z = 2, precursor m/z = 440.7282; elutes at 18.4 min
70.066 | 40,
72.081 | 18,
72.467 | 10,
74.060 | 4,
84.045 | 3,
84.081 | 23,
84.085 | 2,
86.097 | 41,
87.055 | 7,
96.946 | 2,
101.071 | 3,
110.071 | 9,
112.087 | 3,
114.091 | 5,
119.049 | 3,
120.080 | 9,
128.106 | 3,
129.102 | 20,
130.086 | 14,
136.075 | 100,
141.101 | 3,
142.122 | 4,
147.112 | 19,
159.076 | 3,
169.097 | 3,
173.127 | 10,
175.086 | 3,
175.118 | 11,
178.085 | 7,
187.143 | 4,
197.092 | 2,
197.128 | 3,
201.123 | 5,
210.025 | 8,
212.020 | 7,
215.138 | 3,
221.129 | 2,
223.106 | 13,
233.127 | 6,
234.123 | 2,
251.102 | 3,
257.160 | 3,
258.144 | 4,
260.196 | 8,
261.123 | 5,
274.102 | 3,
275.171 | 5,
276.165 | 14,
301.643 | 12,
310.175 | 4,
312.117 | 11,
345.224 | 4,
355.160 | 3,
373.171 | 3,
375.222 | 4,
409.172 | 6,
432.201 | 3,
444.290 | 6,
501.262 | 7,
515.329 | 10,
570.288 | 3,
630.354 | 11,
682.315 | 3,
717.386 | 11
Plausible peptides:
1. YSDAVVAR	highly likely, 90%
Modifications: none
Chemical formula: C38H61N11O13
Calculated mass: 879.4450 Da
Error: -3.6 ppm
Matched intensity: 34%
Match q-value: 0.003
Organism: Nitrospira moscoviensis
Termini: one end was not made by the enzyme
Marked peaks: [(175.118, "y1"), (345.224, "y3"), (444.290, "y4"), (515.329, "y5"), (630.354, "y6"), (717.386, "y7"), (251.102, "b2"), (223.106, "a2"), (274.102, "int(SDA)"), (373.171, "int(SDAV)"), (72.081, "imm V"), (112.087, "imm R-NH3"), (136.075, "imm Y")]

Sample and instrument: The analysed material came from Nitrospira moscoviensis. Proteins were proteolysed with trypsin. Mass spectrometer used: Q Exactive.